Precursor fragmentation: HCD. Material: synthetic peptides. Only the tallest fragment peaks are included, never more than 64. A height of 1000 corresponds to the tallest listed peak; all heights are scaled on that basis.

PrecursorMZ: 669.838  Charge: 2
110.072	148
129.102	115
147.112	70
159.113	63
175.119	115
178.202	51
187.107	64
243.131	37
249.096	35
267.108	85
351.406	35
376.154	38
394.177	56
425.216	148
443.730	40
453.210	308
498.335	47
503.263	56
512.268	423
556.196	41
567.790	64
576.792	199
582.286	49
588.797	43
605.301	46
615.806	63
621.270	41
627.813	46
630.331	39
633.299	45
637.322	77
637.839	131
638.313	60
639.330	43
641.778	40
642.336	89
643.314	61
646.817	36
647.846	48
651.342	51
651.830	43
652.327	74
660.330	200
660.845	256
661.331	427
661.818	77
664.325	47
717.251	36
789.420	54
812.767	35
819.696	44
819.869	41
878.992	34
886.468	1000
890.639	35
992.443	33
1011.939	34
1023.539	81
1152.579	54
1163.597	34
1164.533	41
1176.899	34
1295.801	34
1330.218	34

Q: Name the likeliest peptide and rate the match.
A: SVEHPKWNWR
Estimated confidence: very high, 99%

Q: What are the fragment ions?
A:
110.072	immonium H
159.113	a2
175.119	y1
187.107	b2
267.108	internal EH
425.216	a4
443.730	y6++
453.210	b4
512.268	y7++
567.790	y8-H2O++
576.792	y8++
643.314	y4-H2O
660.845	precursor-H2O++
661.331	y4
789.420	y5
886.468	y6
1023.539	y7
1152.579	y8

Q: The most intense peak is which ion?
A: The ion y6 gives the peak at m/z 886.468; it corresponds to the last 6 residues (PKWNWR), charge 1+.

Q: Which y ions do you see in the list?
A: y1, y4, y5, y6, y7 and y8.

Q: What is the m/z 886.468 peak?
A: You are looking at y6 at m/z 886.468, which corresponds to the last 6 residues (PKWNWR), charge 1+.